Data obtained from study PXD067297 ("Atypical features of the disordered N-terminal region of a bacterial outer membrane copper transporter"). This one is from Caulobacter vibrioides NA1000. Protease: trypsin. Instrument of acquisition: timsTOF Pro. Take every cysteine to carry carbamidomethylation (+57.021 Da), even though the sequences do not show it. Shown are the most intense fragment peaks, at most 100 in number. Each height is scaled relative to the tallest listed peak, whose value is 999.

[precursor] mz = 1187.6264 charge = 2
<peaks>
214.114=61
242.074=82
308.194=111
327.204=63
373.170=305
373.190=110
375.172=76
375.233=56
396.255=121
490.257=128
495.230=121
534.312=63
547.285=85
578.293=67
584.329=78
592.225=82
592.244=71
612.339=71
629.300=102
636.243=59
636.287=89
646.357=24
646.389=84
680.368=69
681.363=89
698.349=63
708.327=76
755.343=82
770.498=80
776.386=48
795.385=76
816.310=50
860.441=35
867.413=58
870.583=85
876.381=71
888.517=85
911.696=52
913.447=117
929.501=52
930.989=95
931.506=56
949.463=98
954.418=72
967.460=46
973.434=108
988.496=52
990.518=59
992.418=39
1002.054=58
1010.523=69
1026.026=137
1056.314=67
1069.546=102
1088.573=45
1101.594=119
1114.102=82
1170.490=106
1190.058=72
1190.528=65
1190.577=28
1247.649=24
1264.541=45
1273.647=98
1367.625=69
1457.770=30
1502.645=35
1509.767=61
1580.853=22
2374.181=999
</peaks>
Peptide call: AIAAVADTFGALPARPGDPPLPGAE (confidence 90%)
Calculated monoisotopic mass: 2373.2329 Da
Error: +2.3 ppm
Neutral mass: 2373.238 Da
Cleavage: one end was not made by the enzyme
What each peak is: 327.204 is b4 | 373.170 is y4 | 612.339 is b7 | 680.368 is y7 | 795.385 is y8 | 860.441 is b9 | 949.463 is y10 | 988.496 is b11 | 1101.594 is b12 | 1114.102 is b24^2+ | 1273.647 is y13 | 1457.770 is y15